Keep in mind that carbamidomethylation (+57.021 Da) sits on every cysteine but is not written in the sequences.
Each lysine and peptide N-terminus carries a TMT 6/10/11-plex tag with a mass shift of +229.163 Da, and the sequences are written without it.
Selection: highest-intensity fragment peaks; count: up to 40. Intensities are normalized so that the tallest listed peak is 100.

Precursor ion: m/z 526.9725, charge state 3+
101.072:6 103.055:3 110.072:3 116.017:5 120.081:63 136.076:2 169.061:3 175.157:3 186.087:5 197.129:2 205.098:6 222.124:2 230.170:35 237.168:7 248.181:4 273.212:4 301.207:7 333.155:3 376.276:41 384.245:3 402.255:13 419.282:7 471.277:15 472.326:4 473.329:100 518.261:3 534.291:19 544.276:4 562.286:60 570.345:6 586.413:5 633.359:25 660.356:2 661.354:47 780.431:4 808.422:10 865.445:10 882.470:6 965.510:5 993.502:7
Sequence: ATCVFGQLPK [0.99]
Calculated monoisotopic mass: 1577.9005 Da
Mass error: -3.1 ppm
Share of listed intensity explained: 87%
Protein: Glutathione S-transferase (gstp1.2, Q9DDU5)
Species: Danio rerio
Order not fixed by the main ion series: none
Identified fragments: 376.276 y1; 473.329 y2; 237.168 y2²⁺; 586.413 y3; 301.207 b1; 402.255 b2; 562.286 b3; 661.354 b4; 808.422 b5; 865.445 b6; 993.502 b7; 384.245 b2-H2O; 544.276 b3-H2O; 273.212 a1; 534.291 a3; 633.359 a4; 780.431 a5; 965.510 a7; 186.087 internal GQ; 205.098 internal FG; 333.155 internal FGQ; 101.072 imm. Q; 120.081 imm. F; 230.170 cleaved tag

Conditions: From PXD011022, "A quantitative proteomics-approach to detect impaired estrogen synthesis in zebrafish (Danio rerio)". Derived from Danio rerio. Sample conditions: material: testis; time: 21 days exposure. The digest was prepared with trypsin. Instrument of acquisition: Q Exactive.